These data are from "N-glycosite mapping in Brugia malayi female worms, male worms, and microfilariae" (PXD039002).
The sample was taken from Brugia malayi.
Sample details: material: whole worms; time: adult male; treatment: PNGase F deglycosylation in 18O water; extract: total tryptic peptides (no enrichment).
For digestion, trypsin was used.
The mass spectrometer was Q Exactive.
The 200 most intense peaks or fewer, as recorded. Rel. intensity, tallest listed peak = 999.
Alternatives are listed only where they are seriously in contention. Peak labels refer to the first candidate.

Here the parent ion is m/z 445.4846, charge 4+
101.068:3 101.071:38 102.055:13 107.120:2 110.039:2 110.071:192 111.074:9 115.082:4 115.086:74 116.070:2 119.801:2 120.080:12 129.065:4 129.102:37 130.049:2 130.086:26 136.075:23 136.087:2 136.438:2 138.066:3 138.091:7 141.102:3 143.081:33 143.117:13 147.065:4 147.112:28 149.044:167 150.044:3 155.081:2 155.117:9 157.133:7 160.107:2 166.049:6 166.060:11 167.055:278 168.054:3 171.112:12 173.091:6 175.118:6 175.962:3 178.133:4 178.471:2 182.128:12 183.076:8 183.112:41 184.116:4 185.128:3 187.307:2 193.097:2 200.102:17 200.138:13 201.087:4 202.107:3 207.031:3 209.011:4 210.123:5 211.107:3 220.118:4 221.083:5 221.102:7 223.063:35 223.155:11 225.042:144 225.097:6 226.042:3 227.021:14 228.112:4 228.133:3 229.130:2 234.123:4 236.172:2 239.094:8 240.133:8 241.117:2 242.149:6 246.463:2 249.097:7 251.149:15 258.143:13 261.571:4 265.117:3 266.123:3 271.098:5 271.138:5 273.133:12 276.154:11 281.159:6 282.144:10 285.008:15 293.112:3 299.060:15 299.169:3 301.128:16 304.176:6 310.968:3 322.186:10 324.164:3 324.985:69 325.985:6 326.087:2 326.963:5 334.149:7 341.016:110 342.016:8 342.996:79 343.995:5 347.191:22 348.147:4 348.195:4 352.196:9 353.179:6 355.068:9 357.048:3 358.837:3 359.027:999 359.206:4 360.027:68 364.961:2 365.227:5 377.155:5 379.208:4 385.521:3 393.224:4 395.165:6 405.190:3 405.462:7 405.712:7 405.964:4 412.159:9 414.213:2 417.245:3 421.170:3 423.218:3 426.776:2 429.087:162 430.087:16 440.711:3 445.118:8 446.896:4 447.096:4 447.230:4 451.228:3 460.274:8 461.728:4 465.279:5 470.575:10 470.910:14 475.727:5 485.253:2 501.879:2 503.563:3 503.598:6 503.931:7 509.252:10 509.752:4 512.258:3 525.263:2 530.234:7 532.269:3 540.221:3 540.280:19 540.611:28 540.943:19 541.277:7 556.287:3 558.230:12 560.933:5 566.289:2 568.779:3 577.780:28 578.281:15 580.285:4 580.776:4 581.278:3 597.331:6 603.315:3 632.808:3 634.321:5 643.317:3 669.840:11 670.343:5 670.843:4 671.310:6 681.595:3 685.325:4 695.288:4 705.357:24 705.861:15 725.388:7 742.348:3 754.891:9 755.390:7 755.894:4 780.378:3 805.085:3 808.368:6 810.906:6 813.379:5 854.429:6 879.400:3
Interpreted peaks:
  147.112 y1
  276.154 y2
  347.191 y3
  460.274 y4
  597.331 y5
  299.169 y5++
  725.388 y6
  854.429 y7
  509.252 y8++
  577.780 y9++
  385.521 y9+++
  634.321 y10++
  423.218 y10+++
  669.840 y11++
  705.357 y12++
  470.575 y12+++
  754.891 y13++
  503.598 y13+++
  143.081 b2
  271.138 b3
  129.102 y1-H2O
  130.086 y1-NH3
  258.143 y2-H2O
  568.779 y9-H2O++
  352.196 b4-H2O
  353.179 b4-NH3
  115.086 a2
  101.071 imm(Q)
  102.055 imm(E)
  110.071 imm(H)
  136.075 imm(Y)
  111.074 imm(H) isotope
  348.195 y3 isotope
  470.910 y12+++ isotope
  503.931 y13+++ isotope
  509.752 y8++ isotope
  578.281 y9++ isotope
  670.343 y11++ isotope
  670.843 y11++ 2nd isotope
  705.861 y12++ isotope
  755.390 y13++ isotope
  755.894 y13++ 2nd isotope
Top candidate: AAQVAAIHYEQHIAEK
Reliability: strong
Modifications: none | Calculated mass: 1777.9111 Da | Precursor mass error: -1.0 ppm | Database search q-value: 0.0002 | Organism: Brugia malayi | Residues whose order the peaks leave open: none